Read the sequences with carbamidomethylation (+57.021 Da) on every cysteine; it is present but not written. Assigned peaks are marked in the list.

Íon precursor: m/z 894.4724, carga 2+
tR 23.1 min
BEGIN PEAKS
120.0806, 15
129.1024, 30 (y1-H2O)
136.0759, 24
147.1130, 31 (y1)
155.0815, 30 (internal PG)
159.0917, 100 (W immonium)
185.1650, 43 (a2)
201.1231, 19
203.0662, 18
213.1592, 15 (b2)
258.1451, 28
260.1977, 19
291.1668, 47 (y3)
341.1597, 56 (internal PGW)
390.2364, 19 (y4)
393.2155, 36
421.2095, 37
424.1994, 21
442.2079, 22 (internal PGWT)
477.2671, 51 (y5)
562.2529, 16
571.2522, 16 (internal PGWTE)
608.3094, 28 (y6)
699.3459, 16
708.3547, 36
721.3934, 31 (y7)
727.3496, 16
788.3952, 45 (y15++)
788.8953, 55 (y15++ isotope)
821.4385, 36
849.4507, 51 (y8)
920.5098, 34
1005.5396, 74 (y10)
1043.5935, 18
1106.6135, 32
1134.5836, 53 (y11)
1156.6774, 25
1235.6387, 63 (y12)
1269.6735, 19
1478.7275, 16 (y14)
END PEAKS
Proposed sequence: VIPGWTEGVQLMSVGSK
Confidence in the match: firm, 99%
Close rivals: none
Formula: C80H130N20O24S; Calculated monoisotopic mass: 1786.9288 Da; Error: +0.8 ppm; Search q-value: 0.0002; Taxon: Vibrio cholerae; Neutral mass: 1786.930 Da

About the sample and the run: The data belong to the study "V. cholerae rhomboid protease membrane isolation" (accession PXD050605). Material from Vibrio cholerae O1 biovar El Tor str. N16961 was analysed. The sample: strain: N16961; material: membrane fraction; fraction: gel band 10. Cleavage enzyme: trypsin. Acquired on Orbitrap Fusion Lumos.